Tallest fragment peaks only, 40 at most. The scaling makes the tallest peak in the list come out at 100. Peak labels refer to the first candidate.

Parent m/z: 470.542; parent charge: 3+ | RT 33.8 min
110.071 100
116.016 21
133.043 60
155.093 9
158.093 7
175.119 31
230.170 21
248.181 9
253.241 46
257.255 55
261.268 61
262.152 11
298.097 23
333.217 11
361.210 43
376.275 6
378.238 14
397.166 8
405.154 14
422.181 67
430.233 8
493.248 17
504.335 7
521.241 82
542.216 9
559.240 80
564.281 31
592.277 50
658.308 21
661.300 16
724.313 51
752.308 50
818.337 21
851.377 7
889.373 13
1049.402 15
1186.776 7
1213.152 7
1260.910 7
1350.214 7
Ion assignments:
175.119  y1
262.152  y2
422.181  y3
559.240  y4
658.308  y5
818.337  y6
889.373  y7
1049.402  y8
361.210  b1
521.241  b2
592.277  b3
752.308  b4
851.377  b5
158.093  y1-NH3
405.154  y3-NH3
542.216  y4-NH3
333.217  a1
493.248  a2
564.281  a3
724.313  a4
298.097  int. HC[+57.0215]
397.166  int. C[+57.0215]VH
110.071  imm H
133.043  imm C(cam)
230.170  cleaved tag
Assignment: [+229.1629]-MC[+57.0215]AC[+57.0215]VHC[+57.0215]SR, near certain, 99%
Monoisotopic mass: 1408.6035 Da; Bonds covered: 8 of 8; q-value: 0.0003; From protein: Myticin-A (P82103); Position in protein: 52-60; Neutral mass: 1408.604 Da

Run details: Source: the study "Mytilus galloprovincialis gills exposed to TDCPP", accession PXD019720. The sample material stems from Mytilus galloprovincialis. Gill proteins extracted in urea/thiourea/CHAPS, pooled (4 gills), acetone-precipitated, reduced, alkylated, trypsin-digested, TMT6plex-labelled, high-pH reversed-phase fractionated (8 fractions); nanoLC-MS/MS on an LTQ Orbitrap Elite. The proteins had been digested by trypsin. The peptides were measured on LTQ Orbitrap Elite.